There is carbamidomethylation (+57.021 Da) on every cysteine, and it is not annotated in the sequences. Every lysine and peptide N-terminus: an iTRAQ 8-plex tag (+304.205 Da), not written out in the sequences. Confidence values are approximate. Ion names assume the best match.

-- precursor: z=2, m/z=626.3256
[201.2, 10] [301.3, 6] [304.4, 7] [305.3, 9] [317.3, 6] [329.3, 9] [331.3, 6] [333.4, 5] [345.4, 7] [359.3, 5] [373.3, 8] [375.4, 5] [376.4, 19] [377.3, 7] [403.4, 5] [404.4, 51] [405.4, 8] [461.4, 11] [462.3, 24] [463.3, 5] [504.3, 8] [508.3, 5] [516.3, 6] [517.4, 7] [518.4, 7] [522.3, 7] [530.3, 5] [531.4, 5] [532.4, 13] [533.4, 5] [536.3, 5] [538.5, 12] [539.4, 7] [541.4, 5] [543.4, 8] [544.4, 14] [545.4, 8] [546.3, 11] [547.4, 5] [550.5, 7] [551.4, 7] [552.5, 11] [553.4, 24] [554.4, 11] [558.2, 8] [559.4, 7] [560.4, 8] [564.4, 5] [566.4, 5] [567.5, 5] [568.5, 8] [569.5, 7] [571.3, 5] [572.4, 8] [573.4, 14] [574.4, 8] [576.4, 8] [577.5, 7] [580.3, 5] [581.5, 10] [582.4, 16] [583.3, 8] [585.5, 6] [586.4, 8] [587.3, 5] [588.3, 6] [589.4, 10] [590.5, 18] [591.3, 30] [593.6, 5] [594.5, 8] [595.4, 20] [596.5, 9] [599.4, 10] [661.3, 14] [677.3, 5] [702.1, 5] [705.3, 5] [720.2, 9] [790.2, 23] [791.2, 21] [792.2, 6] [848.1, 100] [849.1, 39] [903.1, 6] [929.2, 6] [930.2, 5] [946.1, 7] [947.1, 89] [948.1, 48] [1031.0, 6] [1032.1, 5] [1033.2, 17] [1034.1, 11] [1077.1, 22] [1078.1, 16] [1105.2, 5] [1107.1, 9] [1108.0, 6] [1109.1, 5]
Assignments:
  462.3 y4
  591.3 y5 +E
  720.2 y6 +E
  848.1 y8 +GA
  404.4 b1 +V
  461.4 b2 +G
  532.4 b3 +A
  661.3 b4 +E
  790.2 b5 +E
  376.4 a1
  504.3 a3
  405.4 b1 isotope
  463.3 y4 isotope
  533.4 b3 isotope
  849.1 y8 isotope
Peptide: VGAEETADR, high
Modified residues: only the fixed ones
Calculated mass: 1250.6409 Da
Error: -3.4 ppm
Intensity explained: 30%
Measured neutral mass: 1250.637 Da

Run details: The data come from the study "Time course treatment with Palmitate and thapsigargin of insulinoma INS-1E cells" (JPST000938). Organism of origin: Rattus rattus. Recorded for this sample: material: INS-1E insulinoma cells; strain: INS-1E. Cleaved with trypsin. The spectra come from LTQ Orbitrap Velos, and fragmentation was by CID. Expect fragment mass errors of up to 0.5 m/z.